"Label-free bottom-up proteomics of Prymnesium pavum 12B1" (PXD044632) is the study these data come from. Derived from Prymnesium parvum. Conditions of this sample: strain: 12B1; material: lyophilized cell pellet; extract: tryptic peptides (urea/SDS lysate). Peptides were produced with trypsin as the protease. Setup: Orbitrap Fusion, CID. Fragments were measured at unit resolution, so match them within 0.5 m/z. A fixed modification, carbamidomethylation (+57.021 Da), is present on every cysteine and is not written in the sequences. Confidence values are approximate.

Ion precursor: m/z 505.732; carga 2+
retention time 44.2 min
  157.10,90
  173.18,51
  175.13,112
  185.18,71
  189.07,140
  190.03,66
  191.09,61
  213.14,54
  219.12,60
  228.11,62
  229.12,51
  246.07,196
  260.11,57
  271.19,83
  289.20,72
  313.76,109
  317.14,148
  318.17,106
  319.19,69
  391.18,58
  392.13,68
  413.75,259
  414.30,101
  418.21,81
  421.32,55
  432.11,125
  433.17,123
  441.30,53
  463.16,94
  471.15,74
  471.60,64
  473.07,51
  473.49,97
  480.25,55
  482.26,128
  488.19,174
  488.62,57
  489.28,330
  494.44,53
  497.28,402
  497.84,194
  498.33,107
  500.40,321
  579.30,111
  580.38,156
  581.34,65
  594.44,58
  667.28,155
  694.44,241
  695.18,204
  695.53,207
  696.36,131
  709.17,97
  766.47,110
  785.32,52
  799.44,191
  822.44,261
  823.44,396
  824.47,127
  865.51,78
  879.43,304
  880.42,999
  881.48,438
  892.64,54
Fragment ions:
  260.11 y2
  391.18 y3
  579.30 y5
  694.44 y6
  822.44 y8
  879.43 y9
  189.07 b2
  246.07 b3
  317.14 b4
  432.11 b5
  228.11 b3-H2O
  289.20 a4
Potential peptides:
* MGGADTSMLK | 0.99
PTMs: none
Chemical formula: C40H71N11O15S2
Matched intensity: 19%
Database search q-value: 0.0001
Protein: enoyl-CoA hydratase (AB1Y20_000089, A0AB34K5D5)
Protein positions: 592-601